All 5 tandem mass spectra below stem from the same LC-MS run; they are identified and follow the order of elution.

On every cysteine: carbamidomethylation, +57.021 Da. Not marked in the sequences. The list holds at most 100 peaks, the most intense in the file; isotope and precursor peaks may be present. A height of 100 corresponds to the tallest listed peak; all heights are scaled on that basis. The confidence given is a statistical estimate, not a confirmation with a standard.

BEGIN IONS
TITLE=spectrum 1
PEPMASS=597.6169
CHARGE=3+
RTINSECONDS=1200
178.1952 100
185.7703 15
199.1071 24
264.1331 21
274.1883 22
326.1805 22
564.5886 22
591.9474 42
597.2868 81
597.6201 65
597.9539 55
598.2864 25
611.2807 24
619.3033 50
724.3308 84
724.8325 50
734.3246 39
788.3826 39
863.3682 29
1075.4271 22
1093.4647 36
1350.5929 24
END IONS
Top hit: NTKPEKTEEDSEEVR (prob. 0.99)
Elemental formula: C72H119N21O32
Precursor mass error: -2.3 ppm
Share of listed intensity explained: 68%
Bond coverage: 9 of 14
Protein: Hsp90 co-chaperone Cdc37 (CDC37, Q16543)
Marked peaks: 274.1883 y2 | 326.1805 b3-H2O | 591.9474 precursor-NH3^3 | 597.6201 precursor^3 | 597.9539 precursor^3 isotope | 598.2864 precursor^3 2nd isotope | 611.2807 y10^2 | 619.3033 y5 | 724.3308 y12^2 | 724.8325 y12^2 isotope | 734.3246 y6 | 788.3826 y13^2 | 863.3682 y7 | 1093.4647 y9 | 1350.5929 y11

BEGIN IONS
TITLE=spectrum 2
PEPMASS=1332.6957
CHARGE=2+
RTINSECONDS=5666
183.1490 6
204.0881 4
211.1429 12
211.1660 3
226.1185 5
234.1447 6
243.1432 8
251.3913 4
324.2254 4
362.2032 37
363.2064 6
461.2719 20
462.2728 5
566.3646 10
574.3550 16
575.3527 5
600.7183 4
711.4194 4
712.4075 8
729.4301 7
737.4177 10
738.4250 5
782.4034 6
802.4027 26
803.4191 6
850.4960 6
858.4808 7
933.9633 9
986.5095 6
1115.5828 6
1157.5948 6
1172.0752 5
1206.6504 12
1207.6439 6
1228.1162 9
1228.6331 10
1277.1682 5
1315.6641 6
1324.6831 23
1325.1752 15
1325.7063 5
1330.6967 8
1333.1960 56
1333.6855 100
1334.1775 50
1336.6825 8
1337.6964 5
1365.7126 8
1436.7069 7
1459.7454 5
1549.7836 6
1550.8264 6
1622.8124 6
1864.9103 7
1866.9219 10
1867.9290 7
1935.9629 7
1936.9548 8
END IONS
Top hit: PLLNKYEQETLENQNLYLVGASK (prob. 0.99)
Elemental formula: C119H190N30O39
Precursor mass error: -1.4 ppm
Share of listed intensity explained: 32%
Bond coverage: 13 of 22
Protein: Anoctamin-10 (ANO10, Q9NW15)
Marked peaks: 183.1490 a2 | 211.1429 b2 | 234.1447 y2 | 243.1432 int. NK | 324.2254 b3 | 362.2032 y4 | 363.2064 y4 isotope | 461.2719 y5 | 462.2728 y5 isotope | 566.3646 b5 | 574.3550 y6 | 711.4194 b6-H2O | 712.4075 b6-NH3 | 729.4301 b6 | 737.4177 y7 | 738.4250 y7 isotope | 850.4960 y8 | 858.4808 b7 | 1115.5828 b9 | 1206.6504 y11 | 1207.6439 y11 isotope | 1935.9629 y17 | 1936.9548 y17 isotope

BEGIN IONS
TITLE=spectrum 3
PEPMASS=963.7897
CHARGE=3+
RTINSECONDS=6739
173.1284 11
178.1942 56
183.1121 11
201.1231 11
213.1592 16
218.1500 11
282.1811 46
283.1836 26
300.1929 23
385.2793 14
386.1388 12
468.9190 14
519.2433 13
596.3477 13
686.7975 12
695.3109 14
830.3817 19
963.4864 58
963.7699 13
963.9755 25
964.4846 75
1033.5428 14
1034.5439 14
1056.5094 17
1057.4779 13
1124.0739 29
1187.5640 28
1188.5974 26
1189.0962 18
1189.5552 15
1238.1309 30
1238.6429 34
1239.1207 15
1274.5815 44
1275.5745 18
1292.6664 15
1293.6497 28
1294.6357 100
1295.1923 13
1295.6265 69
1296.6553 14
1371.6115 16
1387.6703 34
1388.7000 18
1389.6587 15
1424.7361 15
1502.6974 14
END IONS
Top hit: DKDGDVTVTNDGATILSMMDVDHQIAK (prob. 0.90)
Elemental formula: C119H197N33O46S2
Precursor mass error: -2.0 ppm
Share of listed intensity explained: 28%
Bond coverage: 8 of 26
Protein: T-complex protein 1 subunit epsilon (CCT5, P48643)
Marked peaks: 201.1231 y2-NH3 | 218.1500 y2 | 282.1811 int. VTV-H2O | 300.1929 int. VTV | 596.3477 y5 | 686.7975 b14-NH3^2 | 695.3109 b14^2 | 830.3817 b8 | 1056.5094 y9 | 1187.5640 y10 | 1274.5815 y11 | 1275.5745 y11 isotope | 1371.6115 b14-H2O | 1387.6703 y12 | 1502.6974 b15

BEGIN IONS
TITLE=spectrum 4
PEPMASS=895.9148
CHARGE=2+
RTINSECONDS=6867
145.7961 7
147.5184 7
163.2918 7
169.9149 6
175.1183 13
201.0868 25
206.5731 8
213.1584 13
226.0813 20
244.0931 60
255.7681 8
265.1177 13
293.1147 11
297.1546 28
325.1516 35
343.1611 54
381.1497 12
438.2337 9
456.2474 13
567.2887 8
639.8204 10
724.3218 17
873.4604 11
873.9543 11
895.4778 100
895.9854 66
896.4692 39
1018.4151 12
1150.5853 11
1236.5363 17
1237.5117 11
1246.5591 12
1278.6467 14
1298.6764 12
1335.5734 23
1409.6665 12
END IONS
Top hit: ENVLVETLNHEMYEA (prob. 0.90)
Elemental formula: C77H119N19O28S
Precursor mass error: -2.4 ppm
Share of listed intensity explained: 46%
Bond coverage: 6 of 14
Protein: Amine oxidase [flavin-containing] B (MAOB, P27338)
Marked peaks: 201.0868 y2-H2O | 213.1584 int. VL | 226.0813 b2-H2O | 244.0931 b2 | 265.1177 int. YE-CO | 293.1147 int. YE | 325.1516 b3-H2O | 343.1611 b3 | 381.1497 int. NHE | 438.2337 b4-H2O | 456.2474 b4 | 639.8204 b11^2 | 1236.5363 y10 | 1278.6467 b11 | 1335.5734 y11 | 1409.6665 b12

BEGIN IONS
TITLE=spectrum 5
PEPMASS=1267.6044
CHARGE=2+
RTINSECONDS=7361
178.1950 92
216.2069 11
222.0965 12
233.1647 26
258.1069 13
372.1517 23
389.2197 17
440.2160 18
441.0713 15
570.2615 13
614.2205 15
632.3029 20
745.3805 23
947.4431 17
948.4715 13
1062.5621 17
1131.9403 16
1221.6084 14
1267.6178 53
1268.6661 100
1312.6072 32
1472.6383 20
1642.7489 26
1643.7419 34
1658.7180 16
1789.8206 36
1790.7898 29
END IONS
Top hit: FIQENIFGICPHMTEDNKDLI (prob. 0.90)
Elemental formula: C112H172N28O35S2
Precursor mass error: -1.5 ppm
Share of listed intensity explained: 38%
Bond coverage: 6 of 20
Protein: Protein disulfide-isomerase A3 (PDIA3, P30101)
Marked peaks: 233.1647 a2 | 372.1517 int. QEN | 389.2197 b3 | 632.3029 b5 | 745.3805 b6 | 1062.5621 b9 | 1312.6072 y11 | 1472.6383 y12 | 1642.7489 y14 | 1643.7419 y14 isotope | 1789.8206 y15

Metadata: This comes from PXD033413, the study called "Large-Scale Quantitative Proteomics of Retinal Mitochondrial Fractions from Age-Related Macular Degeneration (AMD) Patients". Species: Homo sapiens. The sample: material: retinal pigment epithelium, organelle-enriched fraction; clinical group: early AMD (Minnesota Grading System stage 2). Protease for the digest: trypsin. The spectra were recorded on Orbitrap Fusion Lumos.